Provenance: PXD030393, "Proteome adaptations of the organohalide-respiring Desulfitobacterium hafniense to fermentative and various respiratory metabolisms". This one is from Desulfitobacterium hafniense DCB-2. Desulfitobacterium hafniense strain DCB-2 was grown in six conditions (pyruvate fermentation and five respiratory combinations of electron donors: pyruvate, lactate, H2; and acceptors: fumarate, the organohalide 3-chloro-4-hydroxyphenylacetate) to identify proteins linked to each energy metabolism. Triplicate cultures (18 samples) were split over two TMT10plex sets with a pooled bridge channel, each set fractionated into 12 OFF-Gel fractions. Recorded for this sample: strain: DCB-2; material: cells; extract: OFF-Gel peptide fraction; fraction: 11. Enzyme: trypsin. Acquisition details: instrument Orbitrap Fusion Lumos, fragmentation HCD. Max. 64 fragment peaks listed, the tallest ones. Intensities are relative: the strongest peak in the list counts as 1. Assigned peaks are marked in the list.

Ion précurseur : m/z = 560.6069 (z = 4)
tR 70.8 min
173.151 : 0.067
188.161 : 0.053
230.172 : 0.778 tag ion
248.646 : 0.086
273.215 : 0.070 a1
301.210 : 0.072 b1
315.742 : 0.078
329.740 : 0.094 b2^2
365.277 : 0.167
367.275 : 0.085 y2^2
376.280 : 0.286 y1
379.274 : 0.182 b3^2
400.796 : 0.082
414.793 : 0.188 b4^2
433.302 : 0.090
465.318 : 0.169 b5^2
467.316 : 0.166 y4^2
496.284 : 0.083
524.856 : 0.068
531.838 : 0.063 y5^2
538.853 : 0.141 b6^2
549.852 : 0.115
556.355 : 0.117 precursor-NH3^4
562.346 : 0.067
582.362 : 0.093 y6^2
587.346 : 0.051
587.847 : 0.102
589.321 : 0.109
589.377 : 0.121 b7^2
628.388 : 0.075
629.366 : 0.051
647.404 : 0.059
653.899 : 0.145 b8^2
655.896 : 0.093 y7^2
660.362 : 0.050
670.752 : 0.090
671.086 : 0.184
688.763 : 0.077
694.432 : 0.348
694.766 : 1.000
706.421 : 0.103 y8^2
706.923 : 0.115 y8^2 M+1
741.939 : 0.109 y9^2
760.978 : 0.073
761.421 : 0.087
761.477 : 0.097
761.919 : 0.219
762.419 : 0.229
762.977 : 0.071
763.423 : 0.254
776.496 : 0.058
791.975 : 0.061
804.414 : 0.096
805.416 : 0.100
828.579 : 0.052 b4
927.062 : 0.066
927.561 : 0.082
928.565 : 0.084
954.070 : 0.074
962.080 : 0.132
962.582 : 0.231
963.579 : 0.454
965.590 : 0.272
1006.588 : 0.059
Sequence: (tmt)-AK(tmt)VATFTEAEK(tmt)K(tmt)
Conf.: 0.99
Could also be: none found
PTMs: a TMT 6/10/11-plex tag on the N-terminus, a TMT 6/10/11-plex tag on K2, a TMT 6/10/11-plex tag on K11 and a TMT 6/10/11-plex tag on K12
Molecular formula: C91[13C]16H179N19[15N]4O27
Calculated monoisotopic mass: 2238.3759 Da
Mass error: +10.1 ppm
Intensity explained: 35%
Bonds covered: 10 of 11
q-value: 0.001
Source protein: Peptidoglycan-binding LysM (Dhaf_2242, B8FSR2)
Position in protein: 288-299
Residues whose order the peaks leave open: A9-E10